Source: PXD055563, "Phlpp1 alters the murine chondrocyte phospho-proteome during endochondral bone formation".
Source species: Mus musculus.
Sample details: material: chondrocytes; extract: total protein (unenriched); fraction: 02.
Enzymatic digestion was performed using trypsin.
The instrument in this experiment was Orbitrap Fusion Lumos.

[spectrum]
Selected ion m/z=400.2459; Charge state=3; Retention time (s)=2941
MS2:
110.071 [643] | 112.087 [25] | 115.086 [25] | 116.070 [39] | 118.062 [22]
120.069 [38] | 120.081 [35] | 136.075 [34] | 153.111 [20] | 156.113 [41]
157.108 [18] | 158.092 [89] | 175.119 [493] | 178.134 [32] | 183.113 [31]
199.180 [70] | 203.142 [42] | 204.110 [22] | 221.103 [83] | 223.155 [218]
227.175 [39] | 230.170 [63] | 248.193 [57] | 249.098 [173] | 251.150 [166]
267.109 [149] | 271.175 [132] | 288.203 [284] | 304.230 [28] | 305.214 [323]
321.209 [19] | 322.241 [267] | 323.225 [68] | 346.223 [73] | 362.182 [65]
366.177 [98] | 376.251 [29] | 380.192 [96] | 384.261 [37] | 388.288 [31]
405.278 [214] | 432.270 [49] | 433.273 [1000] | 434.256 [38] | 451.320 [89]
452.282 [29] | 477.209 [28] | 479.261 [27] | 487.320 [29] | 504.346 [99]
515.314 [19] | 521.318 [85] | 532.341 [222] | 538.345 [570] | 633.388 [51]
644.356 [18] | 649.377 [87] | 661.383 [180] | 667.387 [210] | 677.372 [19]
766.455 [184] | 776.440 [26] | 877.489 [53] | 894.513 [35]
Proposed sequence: [TMTpro]-QVEHILR
Posterior probability: 0.95
Modified residues: a TMTpro tag on the N-terminus
Molecular formula: C47[13C]7H92N14[15N]2O14
Explained intensity: 80%
Backbone bonds with an ion: 5 of 6
Organism: Mus musculus
Residues whose order the peaks leave open: H4-I5
Interpreted peaks: b1 (433.273); imm(H) (110.071); y4 (538.345); y1 (175.119); tag ion (305.214); y2 (288.203); b2 (532.341); internal-HI-CO (223.155); a1 (405.278); y5 (667.387); y6 (766.455); b3 (661.383); internal-EH-H2O (249.098); internal-HI (251.150); internal-EH (267.109); y2-NH3 (271.175); a2 (504.346); internal-VEH (366.177); internal-EHI (380.192); y1-NH3 (158.092); y5-H2O (649.377); y4-NH3 (521.318); internal-IL-CO (199.180); internal-EHI-H2O (362.182); a3 (633.388); internal-IL (227.175); y3-NH3 (384.261); internal-VEHI (479.261); imm(R-NH3) (112.087); b2-NH3 (515.314); b3-NH3 (644.356); y1-H2O (157.108)